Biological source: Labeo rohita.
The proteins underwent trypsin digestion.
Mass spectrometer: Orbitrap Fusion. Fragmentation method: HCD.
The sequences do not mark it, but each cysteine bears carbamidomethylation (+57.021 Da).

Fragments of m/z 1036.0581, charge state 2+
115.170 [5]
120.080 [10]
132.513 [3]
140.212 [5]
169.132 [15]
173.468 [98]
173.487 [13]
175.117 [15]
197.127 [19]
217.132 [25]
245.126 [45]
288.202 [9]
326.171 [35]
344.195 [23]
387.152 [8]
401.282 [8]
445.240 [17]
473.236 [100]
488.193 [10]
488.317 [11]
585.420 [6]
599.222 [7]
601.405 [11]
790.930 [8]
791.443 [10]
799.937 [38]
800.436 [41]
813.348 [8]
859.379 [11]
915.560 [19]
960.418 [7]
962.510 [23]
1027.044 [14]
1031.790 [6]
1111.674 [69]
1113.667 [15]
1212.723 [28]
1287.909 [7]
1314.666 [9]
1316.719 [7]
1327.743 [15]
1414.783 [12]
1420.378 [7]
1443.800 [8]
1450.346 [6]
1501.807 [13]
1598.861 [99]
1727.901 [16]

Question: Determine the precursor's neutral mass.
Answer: Computed: 2070.102 Da. Method: (m/z − 1.00728) × 2.

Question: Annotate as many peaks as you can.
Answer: [(175.12, "y1"), (288.20, "y2"), (401.28, "y3"), (488.32, "y4"), (601.41, "y5"), (915.56, "y8"), (1111.67, "y10"), (1212.72, "y11"), (1327.74, "y12"), (1414.78, "y13"), (1501.81, "y14"), (1598.86, "y15"), (799.94, "y15^2"), (1727.90, "y16"), (962.51, "y18^2"), (245.13, "b2"), (344.20, "b3"), (473.24, "b4"), (859.38, "b8"), (960.42, "b9"), (790.93, "y15-H2O^2"), (217.13, "a2"), (445.24, "a4"), (1027.04, "precursor-H2O^2"), (169.13, "int. PV-CO"), (197.13, "int. PV"), (326.17, "int. PVE"), (488.19, "int. PSSDT"), (120.08, "imm(F)"), (800.44, "y15^2 iso1")]

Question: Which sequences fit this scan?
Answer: FPVEPSSDTPVSQVLSLIR
How sure: 0.99

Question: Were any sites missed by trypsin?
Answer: No missed sites.

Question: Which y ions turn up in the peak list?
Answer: y1, y2, y3, y4, y5, y8, y10, y11, y12, y13, y14, y15, y16 and y18.